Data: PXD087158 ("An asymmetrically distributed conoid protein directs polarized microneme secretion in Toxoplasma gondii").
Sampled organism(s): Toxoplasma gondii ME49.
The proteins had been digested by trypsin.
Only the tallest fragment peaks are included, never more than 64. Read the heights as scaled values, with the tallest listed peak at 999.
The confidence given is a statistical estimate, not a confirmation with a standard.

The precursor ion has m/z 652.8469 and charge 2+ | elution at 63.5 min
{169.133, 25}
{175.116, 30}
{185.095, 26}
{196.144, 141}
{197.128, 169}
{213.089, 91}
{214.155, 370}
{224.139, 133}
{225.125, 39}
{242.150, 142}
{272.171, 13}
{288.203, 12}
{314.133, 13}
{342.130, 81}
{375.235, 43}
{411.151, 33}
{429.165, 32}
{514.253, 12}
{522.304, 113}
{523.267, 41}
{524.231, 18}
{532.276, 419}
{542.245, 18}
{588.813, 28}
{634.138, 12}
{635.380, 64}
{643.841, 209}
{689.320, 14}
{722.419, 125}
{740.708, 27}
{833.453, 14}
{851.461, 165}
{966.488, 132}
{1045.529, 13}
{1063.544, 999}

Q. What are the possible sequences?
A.
1. QLPDESIFSLR (confident)

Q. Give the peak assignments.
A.
y_1 175.116
y_2 288.203
y_3 375.235
y_4 522.304
y_6 722.419
y_7 851.461
y_8 966.488
y_9 1063.544
y_9^2+ 532.276
y_10^2+ 588.813
b_2 242.150
y_7-H2O 833.453
y_9-H2O 1045.529
y_9-H2O^2+ 523.267
b_2-H2O 224.139
b_2-NH3 225.125
a_2 214.155
precursor-H2O^2+ 643.841
PDE internal 342.130
PDESI internal 542.245

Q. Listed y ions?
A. y1, y2, y3, y4, y6, y7, y8, y9 and y10.

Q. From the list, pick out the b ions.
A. b2.

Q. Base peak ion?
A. Identity of m/z 1063.544: y_9 - the last 9 residues (PDESIFSLR), charge 1+.